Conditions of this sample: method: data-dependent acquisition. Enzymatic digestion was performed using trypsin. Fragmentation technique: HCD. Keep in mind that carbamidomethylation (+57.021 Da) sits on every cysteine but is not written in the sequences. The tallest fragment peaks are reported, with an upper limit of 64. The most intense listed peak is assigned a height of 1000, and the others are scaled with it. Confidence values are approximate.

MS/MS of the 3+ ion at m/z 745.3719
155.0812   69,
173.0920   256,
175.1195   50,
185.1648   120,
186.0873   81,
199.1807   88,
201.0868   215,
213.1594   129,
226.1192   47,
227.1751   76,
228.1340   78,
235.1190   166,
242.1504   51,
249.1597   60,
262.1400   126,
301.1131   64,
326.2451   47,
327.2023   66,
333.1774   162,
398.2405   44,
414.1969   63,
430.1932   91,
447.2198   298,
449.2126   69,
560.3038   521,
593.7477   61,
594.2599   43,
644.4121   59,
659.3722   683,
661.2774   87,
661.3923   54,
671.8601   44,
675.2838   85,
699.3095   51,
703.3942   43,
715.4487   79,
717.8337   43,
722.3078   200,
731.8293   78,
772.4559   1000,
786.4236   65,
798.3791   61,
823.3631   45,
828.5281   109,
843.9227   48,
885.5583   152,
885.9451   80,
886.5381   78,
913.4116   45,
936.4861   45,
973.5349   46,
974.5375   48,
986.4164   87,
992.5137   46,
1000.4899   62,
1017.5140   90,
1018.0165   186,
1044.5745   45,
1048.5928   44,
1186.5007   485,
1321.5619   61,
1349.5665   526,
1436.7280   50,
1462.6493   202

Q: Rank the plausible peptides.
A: AEYTPHVDTGDYIIVLNADK
Posterior probability: 99%

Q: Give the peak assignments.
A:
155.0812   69 ?,
173.0920   256 a2,
175.1195   50 ?,
185.1648   120 internal IV-CO,
186.0873   81 internal NA,
199.1807   88 internal II-CO,
201.0868   215 b2,
213.1594   129 internal IV,
226.1192   47 ?,
227.1751   76 internal II,
228.1340   78 internal LN,
235.1190   166 internal PH,
242.1504   51 ?,
249.1597   60 ?,
262.1400   126 y2,
301.1131   64 internal NAD,
326.2451   47 internal IIV,
327.2023   66 internal VLN,
333.1774   162 y3,
398.2405   44 internal VLNA,
414.1969   63 internal LNAD,
430.1932   91 y4-NH3,
447.2198   298 y4,
449.2126   69 internal PHVD,
560.3038   521 y5,
593.7477   61 ?,
594.2599   43 ?,
644.4121   59 ?,
659.3722   683 y6,
661.2774   87 ?,
661.3923   54 ?,
671.8601   44 ?,
675.2838   85 b12^2,
699.3095   51 b6,
703.3942   43 ?,
715.4487   79 ?,
717.8337   43 ?,
722.3078   200 ?,
731.8293   78 b13^2,
772.4559   1000 y7,
786.4236   65 ?,
798.3791   61 b7,
823.3631   45 ?,
828.5281   109 ?,
843.9227   48 ?,
885.5583   152 ?,
885.9451   80 ?,
886.5381   78 ?,
913.4116   45 b8,
936.4861   45 ?,
973.5349   46 ?,
974.5375   48 ?,
986.4164   87 ?,
992.5137   46 ?,
1000.4899   62 ?,
1017.5140   90 y18^2,
1018.0165   186 y18^2 M+1,
1044.5745   45 ?,
1048.5928   44 ?,
1186.5007   485 b11,
1321.5619   61 a12,
1349.5665   526 b12,
1436.7280   50 y13,
1462.6493   202 b13

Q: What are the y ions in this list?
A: y2, y3, y4, y5, y6, y7, y13 and y18.

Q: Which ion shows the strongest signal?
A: The peak at m/z 772.4559 is y7: the last 7 residues (IVLNADK), charge 1+.

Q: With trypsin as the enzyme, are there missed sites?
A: Missed cleavages: none.

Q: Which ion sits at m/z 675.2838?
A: The identity of the m/z 675.2838 peak is b12^2: the first 12 residues (AEYTPHVDTGDY), charge 2+.